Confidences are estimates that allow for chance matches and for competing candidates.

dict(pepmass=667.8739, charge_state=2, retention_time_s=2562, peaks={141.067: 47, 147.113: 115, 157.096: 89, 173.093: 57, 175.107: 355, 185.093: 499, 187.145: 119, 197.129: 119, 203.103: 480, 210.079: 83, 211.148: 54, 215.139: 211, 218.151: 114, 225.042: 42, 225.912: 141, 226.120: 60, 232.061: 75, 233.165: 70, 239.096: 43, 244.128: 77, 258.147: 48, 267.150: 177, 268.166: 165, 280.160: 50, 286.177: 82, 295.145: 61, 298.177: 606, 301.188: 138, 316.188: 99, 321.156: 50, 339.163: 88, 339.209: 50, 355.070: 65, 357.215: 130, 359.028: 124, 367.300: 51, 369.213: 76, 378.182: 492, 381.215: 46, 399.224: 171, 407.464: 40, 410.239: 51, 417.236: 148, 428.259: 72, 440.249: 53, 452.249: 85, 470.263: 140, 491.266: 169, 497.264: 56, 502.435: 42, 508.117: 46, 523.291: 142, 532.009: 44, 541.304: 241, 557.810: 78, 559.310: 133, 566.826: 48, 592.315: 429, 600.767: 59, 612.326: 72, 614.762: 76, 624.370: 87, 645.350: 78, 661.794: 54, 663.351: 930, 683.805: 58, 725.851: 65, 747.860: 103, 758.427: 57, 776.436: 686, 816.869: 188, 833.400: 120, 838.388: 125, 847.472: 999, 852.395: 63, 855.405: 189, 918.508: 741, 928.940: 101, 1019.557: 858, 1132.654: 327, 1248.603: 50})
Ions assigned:
147.11 y1 +K
218.15 y2 +A
378.18 y3 +C(+57.02)
491.27 y4 +I
592.32 y5 +T
663.35 y6 +A
776.44 y7 +I
847.47 y8 +A
918.51 y9 +A
1019.56 y10 +T
566.83 y11++ +L
203.10 b2 +TT
316.19 b3 +L
417.24 b4 +T
559.31 b6 +AA
758.43 y7-H2O
185.09 b2-H2O
298.18 b3-H2O
399.22 b4-H2O
470.26 b5-H2O
541.30 b6-H2O
175.11 a2
173.09 TA internal
187.15 TL-CO internal
197.13 TL-H2O internal
215.14 TL internal
226.12 TAA-H2O internal
244.13 TAA internal
268.17 LTA-H2O internal
286.18 LTA internal
357.22 LTAA internal
Suggested sequence: TTLTAAIATIC(+57.02)AK
Confidence: secure
Bond coverage: 11 of 12 | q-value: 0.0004 | Measured neutral mass: 1333.733 Da | Order taken from the database: none

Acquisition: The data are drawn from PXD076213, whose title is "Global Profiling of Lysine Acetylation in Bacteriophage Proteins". For digestion, trypsin was used. Recorded with HCD fragmentation (instrument: Q Exactive HF).